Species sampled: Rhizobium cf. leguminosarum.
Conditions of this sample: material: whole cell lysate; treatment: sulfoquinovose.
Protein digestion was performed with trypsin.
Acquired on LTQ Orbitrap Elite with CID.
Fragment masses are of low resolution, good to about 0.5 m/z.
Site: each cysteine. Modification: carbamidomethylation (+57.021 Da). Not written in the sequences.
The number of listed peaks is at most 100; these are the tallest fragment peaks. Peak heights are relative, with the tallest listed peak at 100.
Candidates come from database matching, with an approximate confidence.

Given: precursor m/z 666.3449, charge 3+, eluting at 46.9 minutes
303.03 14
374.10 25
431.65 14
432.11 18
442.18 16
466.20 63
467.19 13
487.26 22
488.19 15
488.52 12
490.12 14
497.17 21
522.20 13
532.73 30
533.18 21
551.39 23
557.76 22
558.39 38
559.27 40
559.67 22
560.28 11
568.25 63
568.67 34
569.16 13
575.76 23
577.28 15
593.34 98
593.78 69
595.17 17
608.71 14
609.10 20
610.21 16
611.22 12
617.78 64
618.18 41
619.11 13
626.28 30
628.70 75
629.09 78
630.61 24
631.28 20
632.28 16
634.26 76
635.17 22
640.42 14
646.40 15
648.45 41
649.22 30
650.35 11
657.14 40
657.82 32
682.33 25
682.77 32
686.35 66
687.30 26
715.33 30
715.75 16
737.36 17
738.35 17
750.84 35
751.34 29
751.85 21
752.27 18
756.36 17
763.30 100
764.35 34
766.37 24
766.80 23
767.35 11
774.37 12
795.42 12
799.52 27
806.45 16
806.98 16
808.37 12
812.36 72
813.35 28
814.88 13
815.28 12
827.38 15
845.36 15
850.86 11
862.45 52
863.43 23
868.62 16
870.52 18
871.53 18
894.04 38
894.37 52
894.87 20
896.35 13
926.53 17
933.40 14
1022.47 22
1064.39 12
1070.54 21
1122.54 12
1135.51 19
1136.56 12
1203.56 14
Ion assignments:
466.20 y4
467.19 y4 iso1
497.17 b5
559.27 b11-H2O(2+)
568.67 b11(2+)
593.34 y10(2+)
617.78 b12(2+)
626.28 y5
628.70 y17(3+)
686.35 b13(2+)
715.33 y12(2+)
750.84 y13(2+)
763.30 y6
764.35 y6 iso1
766.37 b14(2+)
812.36 b8
813.35 b8 iso1
814.88 y14(2+) or b15(2+)
845.36 y7-NH3
862.45 y7
894.37 y16(2+)
1022.47 b10
1135.51 b11
1136.56 b11 iso1
Putative IDs:
#1 LPSAQAEDPIIVHCPPPR (near certain, 99%)
Molecular formula: C88H141N25O26S
Precursor mass error: -3.6 ppm
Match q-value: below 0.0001
Precursor neutral mass: 1996.013 Da
Residues the ladder does not order: S3-Q5, E7-D8, P9-I10, P15-R18